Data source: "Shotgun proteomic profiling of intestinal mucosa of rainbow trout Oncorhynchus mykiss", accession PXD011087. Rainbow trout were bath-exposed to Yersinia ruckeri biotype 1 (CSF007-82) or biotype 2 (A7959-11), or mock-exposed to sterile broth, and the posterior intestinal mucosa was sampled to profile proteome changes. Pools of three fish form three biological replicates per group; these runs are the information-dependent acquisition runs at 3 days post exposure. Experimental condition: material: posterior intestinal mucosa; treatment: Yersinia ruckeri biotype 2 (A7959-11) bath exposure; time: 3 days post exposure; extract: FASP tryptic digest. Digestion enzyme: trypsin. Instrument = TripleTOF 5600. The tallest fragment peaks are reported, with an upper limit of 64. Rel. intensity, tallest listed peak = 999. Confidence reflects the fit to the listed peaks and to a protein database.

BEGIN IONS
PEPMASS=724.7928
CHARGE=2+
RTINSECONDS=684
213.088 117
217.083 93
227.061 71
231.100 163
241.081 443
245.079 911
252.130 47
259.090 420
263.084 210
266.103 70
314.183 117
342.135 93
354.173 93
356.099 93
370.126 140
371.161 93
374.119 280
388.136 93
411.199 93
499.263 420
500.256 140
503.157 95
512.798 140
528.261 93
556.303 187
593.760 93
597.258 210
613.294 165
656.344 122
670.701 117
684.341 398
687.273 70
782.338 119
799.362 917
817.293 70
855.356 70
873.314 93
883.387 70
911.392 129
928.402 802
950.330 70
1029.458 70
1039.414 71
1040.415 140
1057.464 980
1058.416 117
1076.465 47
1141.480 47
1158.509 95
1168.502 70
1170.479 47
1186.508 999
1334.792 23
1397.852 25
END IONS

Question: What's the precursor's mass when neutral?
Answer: The expression (m/z − 1.00728) × 2 evaluates to 1447.571 Da.

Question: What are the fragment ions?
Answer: 245.079 y2-H2O, 263.084 y2, 314.183 b3, 354.173 b4-NH3, 370.126 EEE-H2O internal, 374.119 y3-H2O, 388.136 EEE internal, 411.199 b5-NH3, 499.263 b6, 503.157 y4-H2O, 593.760 b13++, 613.294 b8, 656.344 a9, 684.341 b9, 782.338 b10-NH3, 799.362 b10, 911.392 b11-NH3, 928.402 b11, 950.330 y9, 1029.458 a12, 1040.415 b12-NH3, 1057.464 b12, 1158.509 a13, 1168.502 b13-H2O, 1186.508 b13

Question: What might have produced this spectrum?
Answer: {"KGQGGAGGADEEEED": "99%"}

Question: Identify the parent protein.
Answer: Small ribosomal subunit protein uS4 (LOC110536796, A0A060YCL6), residues 180 to 194.

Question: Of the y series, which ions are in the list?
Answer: y2 and y9.

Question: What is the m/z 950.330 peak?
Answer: That peak, m/z 950.330, is y9: the last 9 residues (GGADEEEED), charge 1+.